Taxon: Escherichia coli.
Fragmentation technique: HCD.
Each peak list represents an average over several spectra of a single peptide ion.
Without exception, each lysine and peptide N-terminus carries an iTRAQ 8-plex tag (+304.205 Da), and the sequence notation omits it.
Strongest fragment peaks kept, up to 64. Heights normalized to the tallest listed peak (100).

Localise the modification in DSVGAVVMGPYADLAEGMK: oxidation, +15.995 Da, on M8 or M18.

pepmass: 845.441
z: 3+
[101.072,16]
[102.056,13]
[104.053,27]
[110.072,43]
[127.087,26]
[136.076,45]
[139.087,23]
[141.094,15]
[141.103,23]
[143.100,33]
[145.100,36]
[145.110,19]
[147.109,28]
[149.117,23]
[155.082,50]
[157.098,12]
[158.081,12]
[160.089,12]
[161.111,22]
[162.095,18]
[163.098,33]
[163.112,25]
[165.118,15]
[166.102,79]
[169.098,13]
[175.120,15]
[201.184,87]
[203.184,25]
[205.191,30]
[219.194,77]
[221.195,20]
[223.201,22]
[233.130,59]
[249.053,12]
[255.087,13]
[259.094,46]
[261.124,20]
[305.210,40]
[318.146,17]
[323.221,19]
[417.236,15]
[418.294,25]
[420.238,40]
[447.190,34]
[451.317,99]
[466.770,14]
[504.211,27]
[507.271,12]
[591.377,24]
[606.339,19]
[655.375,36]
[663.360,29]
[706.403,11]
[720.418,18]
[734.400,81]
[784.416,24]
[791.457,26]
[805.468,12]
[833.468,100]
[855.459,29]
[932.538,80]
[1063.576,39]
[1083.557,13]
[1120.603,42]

Compatible with y_3+ at 655.375, y_5+ at 855.459 and b_8+ at 1063.576: M18. Not compatible: M8. The modified residue is M18: DSVGAVVMGPYADLAEGM(ox)K.

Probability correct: 99%
Identified fragments: y_1+ +K = 451.317 | y_3+ +GM(ox) = 655.375 | y_4+ +E = 784.416 | y_5+ +A = 855.459 | y_7+ +DL = 1083.557 | b_1+ +D = 420.238 | b_2+ +S = 507.271 | b_3+ +V = 606.339 | b_4+ +G = 663.360 | b_5+ +A = 734.400 | b_6+ +V = 833.468 | b_7+ +V = 932.538 | b_8+ +M = 1063.576 | b_9+ +G = 1120.603 | y_3-CH4SO+ = 591.377 | y_4-CH4SO+ = 720.418 | y_5-CH4SO+ = 791.457 | a_5+ = 706.403 | a_6+ = 805.468 | GPY internal = 318.146 | PYAD internal = 447.190 | imm. E = 102.056 | imm. M = 104.053 | imm. Y = 136.076 | cleaved tag = 305.210